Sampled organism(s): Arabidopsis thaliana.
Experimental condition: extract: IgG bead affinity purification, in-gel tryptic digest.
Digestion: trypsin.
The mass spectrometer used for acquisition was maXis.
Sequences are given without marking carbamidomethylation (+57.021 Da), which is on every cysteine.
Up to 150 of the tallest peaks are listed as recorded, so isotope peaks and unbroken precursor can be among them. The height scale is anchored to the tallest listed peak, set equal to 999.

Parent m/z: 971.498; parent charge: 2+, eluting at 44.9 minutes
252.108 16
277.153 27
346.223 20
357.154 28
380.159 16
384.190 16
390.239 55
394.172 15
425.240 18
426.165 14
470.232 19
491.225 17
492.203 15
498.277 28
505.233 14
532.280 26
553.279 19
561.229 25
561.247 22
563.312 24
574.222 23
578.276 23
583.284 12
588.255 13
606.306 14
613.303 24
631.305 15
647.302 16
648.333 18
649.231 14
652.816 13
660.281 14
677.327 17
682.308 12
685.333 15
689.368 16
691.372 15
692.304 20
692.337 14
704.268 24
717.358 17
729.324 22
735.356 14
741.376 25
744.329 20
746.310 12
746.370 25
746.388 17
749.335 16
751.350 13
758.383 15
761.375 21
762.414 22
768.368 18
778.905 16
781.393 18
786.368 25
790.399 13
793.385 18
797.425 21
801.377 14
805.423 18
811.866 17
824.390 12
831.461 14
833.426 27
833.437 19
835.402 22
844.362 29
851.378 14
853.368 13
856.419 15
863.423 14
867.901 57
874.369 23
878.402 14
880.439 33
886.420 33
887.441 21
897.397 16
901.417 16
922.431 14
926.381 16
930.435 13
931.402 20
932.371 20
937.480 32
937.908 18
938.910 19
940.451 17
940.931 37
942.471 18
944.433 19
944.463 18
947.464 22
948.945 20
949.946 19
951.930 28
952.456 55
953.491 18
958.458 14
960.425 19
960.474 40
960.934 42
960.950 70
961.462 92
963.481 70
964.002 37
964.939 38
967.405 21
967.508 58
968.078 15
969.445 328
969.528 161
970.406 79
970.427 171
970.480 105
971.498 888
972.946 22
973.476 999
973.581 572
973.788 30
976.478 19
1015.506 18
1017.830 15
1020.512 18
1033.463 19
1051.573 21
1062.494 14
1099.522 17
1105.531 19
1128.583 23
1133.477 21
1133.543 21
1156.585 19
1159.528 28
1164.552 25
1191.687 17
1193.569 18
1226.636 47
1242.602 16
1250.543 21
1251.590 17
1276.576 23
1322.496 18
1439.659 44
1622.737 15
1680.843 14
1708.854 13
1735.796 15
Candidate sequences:
1. YLLLGPDQDLNHSEISK (prob. 90%)
Monoisotopic mass: 1940.9844 Da; Matched intensity: 18%; Order not fixed by the main ion series: Y1-L2, G5-D9, N11-H12, S13-I15, S16-K17
Ions assigned: 277.153 -> b2+ | 390.239 -> b3+ | 563.312 -> y5+ | 768.368 -> y14-NH3++ | 833.426 -> y15++ | 971.498 -> precursor++ | 1015.506 -> b9+ | 1128.583 -> b10+ | 1439.659 -> y13+ | 1680.843 -> a15+ | 1708.854 -> b15+